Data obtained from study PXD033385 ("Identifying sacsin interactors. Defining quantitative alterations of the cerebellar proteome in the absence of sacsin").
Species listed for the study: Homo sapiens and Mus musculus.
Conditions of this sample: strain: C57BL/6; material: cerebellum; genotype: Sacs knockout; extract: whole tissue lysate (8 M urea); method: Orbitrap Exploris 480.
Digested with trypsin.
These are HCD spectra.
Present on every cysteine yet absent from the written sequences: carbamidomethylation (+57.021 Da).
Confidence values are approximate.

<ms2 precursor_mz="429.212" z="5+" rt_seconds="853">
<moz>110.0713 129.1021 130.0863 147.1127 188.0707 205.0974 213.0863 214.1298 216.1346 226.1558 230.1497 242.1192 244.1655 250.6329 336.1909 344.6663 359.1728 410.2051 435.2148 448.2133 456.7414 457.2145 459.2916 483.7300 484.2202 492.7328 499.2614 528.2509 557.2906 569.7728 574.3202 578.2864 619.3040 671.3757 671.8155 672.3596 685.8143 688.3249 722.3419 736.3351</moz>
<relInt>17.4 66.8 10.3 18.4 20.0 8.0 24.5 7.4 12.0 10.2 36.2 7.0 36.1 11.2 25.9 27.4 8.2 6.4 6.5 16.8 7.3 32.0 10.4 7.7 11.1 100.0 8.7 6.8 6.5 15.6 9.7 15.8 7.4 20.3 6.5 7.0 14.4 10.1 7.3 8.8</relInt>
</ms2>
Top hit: GRQDAGRQDPGS(-18.01)YTPDSKPK
How sure: 0.70
Other possibilities: GRQDAGRQDPGSYT(-18.01)PDSKPK, 0.15
The site of the modification is ambiguous.
Protein match: Membrane protein MLC1 (Mlc1, Q8VHK5) | Location: 22-41 | Precursor neutral mass: 2141.024 Da
Matched peaks, assuming the first: [(147.1127, "y1"), (244.1655, "y2"), (459.2916, "y4"), (230.1497, "y4++"), (574.3202, "y5"), (671.3757, "y6"), (336.1909, "y6++"), (214.1298, "b2"), (457.2145, "b4"), (528.2509, "b5"), (435.2148, "b8++"), (492.7328, "b9++"), (569.7728, "b11++"), (685.8143, "b13++"), (736.3351, "b14++"), (129.1021, "y1-H2O"), (130.0863, "y1-NH3"), (226.1558, "y2-H2O"), (557.2906, "y5-NH3"), (483.7300, "b9-H2O++"), (484.2202, "b9-NH3++"), (213.0863, "internal DP"), (216.1346, "internal SK")]